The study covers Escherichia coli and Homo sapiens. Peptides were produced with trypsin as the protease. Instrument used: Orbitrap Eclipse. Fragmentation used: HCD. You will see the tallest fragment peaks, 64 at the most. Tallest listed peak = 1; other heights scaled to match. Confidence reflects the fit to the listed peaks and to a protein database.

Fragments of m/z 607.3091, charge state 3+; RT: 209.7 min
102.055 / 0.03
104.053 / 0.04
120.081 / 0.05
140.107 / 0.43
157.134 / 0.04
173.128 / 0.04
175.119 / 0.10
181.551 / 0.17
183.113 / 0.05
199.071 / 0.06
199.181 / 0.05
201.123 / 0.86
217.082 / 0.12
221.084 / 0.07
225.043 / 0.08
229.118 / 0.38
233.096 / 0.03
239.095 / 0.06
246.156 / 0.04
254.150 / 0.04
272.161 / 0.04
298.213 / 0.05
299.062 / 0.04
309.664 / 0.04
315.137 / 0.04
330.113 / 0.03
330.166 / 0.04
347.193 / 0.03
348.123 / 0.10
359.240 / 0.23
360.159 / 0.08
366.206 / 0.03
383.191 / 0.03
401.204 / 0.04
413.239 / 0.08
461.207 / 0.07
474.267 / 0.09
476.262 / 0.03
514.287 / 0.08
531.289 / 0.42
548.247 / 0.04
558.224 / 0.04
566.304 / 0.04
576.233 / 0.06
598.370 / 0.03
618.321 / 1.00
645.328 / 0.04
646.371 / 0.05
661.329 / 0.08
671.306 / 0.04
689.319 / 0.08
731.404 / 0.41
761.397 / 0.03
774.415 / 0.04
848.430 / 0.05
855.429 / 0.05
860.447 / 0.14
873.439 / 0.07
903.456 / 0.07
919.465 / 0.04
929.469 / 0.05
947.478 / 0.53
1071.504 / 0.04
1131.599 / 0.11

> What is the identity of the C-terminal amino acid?
R (arginine).

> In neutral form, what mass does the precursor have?
1818.905 Da [(m/z − 1.00728) × 3].

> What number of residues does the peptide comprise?
It contains 16 residues.

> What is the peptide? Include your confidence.
DLMTDLK[Propionyl]SEISGDLAR - fairly high

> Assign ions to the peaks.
{"175.12": "y1", "246.16": "y2", "359.24": "y3", "474.27": "y4", "531.29": "y5", "618.32": "y6", "309.66": "y6²⁺", "731.40": "y7", "366.21": "y7²⁺", "860.45": "y8", "947.48": "y9", "1131.60": "y10", "566.30": "y10²⁺", "229.12": "b2", "360.16": "b3", "461.21": "b4", "576.23": "b5", "689.32": "b6", "873.44": "b7", "929.47": "y9-H2O", "558.22": "b5-H2O", "671.31": "b6-H2O", "855.43": "b7-H2O", "1071.50": "b9-H2O", "201.12": "a2", "199.07": "internal TD-H2O", "217.08": "internal TD", "233.10": "internal MT", "254.15": "internal K[Propionyl]S-H2O", "272.16": "internal K[Propionyl]S", "298.21": "internal LK[Propionyl]", "330.11": "internal MTD-H2O", "330.17": "internal TDL", "348.12": "internal MTD", "383.19": "internal K[Propionyl]SE-H2O", "401.20": "internal K[Propionyl]SE", "413.24": "internal DLK[Propionyl]", "514.29": "internal TDLK[Propionyl]", "102.06": "imm. E", "104.05": "imm. M"}

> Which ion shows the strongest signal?
m/z 618.321 is y6: the last 6 residues (SGDLAR), charge 1+.

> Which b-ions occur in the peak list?
b2, b3, b4, b5, b6 and b7.

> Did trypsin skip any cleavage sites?
Missed cleavages: none.